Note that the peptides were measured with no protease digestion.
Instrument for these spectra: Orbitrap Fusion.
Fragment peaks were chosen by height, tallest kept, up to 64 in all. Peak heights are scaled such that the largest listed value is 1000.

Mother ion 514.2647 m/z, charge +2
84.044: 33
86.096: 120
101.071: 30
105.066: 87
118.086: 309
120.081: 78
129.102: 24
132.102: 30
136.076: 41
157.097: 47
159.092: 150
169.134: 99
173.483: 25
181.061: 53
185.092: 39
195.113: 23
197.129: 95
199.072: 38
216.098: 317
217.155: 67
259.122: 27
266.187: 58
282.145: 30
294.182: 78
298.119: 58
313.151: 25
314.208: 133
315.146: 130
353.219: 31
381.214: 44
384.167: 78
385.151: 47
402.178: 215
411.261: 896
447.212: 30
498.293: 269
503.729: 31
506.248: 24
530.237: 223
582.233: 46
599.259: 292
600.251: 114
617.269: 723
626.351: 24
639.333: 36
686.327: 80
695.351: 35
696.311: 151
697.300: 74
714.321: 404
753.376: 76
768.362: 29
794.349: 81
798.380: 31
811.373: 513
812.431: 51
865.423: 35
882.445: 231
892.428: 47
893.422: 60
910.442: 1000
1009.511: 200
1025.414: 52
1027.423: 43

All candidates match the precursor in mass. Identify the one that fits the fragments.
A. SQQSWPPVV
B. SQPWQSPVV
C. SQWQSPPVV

C, i.e. SQWQSPPVV. Counting the matched b and y ions gives 10 for A, 9 for B and 14 for C.

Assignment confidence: 99%
Fragment assignments:
910.442 b8
411.261 y4
617.269 b5
811.373 b7
714.321 b6
216.098 b2
118.086 y1
599.259 b5-H2O
498.293 y5
882.445 a8
530.237 b4
402.178 b3
696.311 b6-H2O
159.092 imm W
314.208 y3
315.146 int. QW
169.134 int. PV-CO
197.129 int. PV
794.349 b7-NH3
686.327 a6
384.167 b3-H2O
294.182 int. PPV
697.300 b6-NH3
217.155 y2
893.422 b8-NH3
812.431 y7
157.097 int. SP-CO
385.151 b3-NH3
892.428 b8-H2O
381.214 int. SPPV
185.092 int. SP
199.072 b2-NH3
84.044 imm Q-NH3
101.071 imm Q
282.145 int. SPP
313.151 int. QSP
626.351 y6
195.113 int. PP